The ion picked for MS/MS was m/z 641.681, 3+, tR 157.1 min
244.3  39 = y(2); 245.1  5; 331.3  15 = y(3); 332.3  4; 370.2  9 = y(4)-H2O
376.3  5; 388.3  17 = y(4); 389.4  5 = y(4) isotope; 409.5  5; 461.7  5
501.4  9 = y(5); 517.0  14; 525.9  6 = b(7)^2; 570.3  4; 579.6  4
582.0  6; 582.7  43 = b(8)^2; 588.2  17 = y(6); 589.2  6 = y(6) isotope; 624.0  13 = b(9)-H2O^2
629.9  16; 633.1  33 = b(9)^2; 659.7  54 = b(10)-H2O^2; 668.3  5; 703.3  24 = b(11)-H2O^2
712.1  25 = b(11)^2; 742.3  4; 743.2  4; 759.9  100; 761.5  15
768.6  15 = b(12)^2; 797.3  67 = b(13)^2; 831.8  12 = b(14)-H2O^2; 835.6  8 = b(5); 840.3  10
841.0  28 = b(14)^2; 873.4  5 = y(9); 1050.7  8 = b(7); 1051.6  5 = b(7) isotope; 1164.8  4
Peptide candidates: {"(+229.16)-ILDTYSQITASLGSPQ": 0.99}
Modifications: a TMT 6/10/11-plex tag on the N-terminus
Protein match: beta-N-acetylhexosaminidase (PAPYR_883, A0ABQ8UT37)
Residues: 1023-1038
Protein's organism: Paratrimastix pyriformis
Precursor neutral mass: 1922.021 Da
Residues whose order the peaks leave open: I1-Y5, S6-Q7, P15-Q16

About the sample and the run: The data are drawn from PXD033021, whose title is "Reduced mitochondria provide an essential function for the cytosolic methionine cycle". Taxonomy: Paratrimastix pyriformis. Sample conditions: material: cells; tmt channels: differential centrifugation subcellular fractions (LOPIT). The digestion used trypsin. Tandem mass spectra were obtained on Orbitrap Fusion by means of CID fragmentation. Expect fragment mass errors of up to 0.5 m/z.